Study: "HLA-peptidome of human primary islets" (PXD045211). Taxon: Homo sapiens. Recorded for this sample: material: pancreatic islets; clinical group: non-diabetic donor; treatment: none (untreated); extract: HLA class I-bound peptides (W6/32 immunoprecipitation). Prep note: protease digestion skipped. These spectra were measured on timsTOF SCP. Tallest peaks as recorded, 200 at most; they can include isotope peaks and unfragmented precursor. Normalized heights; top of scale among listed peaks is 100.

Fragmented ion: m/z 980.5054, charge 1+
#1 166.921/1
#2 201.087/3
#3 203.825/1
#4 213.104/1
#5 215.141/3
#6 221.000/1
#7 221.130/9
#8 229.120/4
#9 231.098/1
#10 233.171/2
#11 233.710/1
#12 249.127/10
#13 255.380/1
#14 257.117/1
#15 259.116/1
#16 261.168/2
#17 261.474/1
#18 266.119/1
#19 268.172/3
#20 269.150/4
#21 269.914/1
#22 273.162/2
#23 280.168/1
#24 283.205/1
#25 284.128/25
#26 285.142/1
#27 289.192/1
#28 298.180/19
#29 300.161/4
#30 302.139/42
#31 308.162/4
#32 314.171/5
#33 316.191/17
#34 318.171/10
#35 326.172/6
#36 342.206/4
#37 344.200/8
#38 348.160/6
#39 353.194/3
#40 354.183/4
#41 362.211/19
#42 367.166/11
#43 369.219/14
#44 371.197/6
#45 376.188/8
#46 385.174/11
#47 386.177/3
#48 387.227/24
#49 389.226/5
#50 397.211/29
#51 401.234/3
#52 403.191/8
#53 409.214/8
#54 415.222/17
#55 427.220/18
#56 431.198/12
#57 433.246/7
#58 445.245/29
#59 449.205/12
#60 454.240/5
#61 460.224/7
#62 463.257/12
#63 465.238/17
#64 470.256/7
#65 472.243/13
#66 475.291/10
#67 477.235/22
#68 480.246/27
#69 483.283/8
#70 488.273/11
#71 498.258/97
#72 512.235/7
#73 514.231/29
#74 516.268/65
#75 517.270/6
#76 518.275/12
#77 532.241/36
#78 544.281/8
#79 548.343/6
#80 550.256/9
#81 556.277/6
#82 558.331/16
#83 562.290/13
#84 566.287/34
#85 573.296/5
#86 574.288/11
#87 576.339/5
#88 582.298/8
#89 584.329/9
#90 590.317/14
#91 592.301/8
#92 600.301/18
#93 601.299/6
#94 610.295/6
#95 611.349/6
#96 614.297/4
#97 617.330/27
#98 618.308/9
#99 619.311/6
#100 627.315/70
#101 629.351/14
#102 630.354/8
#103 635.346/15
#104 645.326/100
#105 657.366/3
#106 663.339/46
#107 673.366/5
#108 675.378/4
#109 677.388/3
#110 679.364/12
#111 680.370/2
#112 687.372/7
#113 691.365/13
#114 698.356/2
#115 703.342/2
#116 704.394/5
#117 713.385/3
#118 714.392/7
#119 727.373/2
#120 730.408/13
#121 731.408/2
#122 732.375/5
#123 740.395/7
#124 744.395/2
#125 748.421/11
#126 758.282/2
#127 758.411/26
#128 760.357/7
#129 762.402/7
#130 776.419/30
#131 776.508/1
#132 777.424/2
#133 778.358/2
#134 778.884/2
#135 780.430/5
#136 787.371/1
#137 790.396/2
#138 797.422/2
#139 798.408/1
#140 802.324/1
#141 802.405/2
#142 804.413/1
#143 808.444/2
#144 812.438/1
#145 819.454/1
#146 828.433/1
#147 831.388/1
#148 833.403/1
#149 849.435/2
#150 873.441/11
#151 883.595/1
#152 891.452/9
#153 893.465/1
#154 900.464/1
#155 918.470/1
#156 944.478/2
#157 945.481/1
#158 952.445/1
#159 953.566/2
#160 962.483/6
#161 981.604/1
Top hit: AETLTFLDA (0.99)
Mods: none
Molecular formula: C44H69N9O16
Theoretical neutral mass: 979.4862 Da
Precursor mass error: +12.1 ppm
Protein match: Polypeptide N-acetylgalactosaminyltransferase 3 (GALNT3, Q14435)
Order not fixed by the main ion series: A1-E2
Fragment assignments:
201.087 b(2)
298.180 TLT-H2O internal
300.161 y(3)-H2O
302.139 b(3)
316.191 TLT internal
318.171 y(3)
344.200 LTF-H2O internal
362.211 LTF internal
376.188 FLD internal
387.227 a(4)
397.211 b(4)-H2O
415.222 b(4)
463.257 TLTF internal
465.238 y(4)
475.291 LTFL internal
477.235 TFLD internal
488.273 a(5)
498.258 b(5)-H2O
516.268 b(5)
517.270 b(5) isotope
566.287 y(5)
635.346 a(6)
645.326 b(6)-H2O
663.339 b(6)
679.364 y(6)
680.370 y(6) isotope
748.421 a(7)
758.411 b(7)-H2O
762.402 y(7)-H2O
776.419 b(7)
777.424 b(7) isotope
780.430 y(7)
873.441 b(8)-H2O
891.452 b(8)
962.483 precursor-H2O